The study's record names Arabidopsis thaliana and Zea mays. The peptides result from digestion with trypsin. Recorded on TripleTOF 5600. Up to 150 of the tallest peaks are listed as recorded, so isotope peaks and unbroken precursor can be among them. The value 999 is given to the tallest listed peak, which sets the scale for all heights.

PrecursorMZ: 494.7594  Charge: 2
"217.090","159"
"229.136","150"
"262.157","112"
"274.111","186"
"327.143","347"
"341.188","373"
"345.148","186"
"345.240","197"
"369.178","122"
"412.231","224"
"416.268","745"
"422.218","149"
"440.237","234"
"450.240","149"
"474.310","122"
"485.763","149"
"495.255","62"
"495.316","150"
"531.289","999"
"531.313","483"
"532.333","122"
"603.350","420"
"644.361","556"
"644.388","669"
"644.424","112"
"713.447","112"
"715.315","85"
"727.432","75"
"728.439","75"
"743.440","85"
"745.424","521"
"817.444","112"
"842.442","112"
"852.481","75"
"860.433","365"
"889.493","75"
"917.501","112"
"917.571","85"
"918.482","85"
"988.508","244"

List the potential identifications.
AGDTLDAVAR (prob. 99%)

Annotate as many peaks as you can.
y4+ at 416.268, y5+ at 531.289, y6+ at 644.361, y7+ at 745.424, y8+ at 860.433, y9+ at 917.501, b4+ at 345.148, y2-NH3+ at 229.136, y7-H2O+ at 727.432, y8-H2O+ at 842.442, y8-NH3++ at 422.218, y9-H2O++ at 450.240, b4-H2O+ at 327.143, precursor-H2O++ at 485.763, precursor+ at 988.508

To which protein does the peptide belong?
Chitin elicitor-binding protein (CEBIP_1, A0A3L6E046, Zea mays), residues 120 to 129; it is shared, with other genes numbering 1.

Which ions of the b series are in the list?
b4.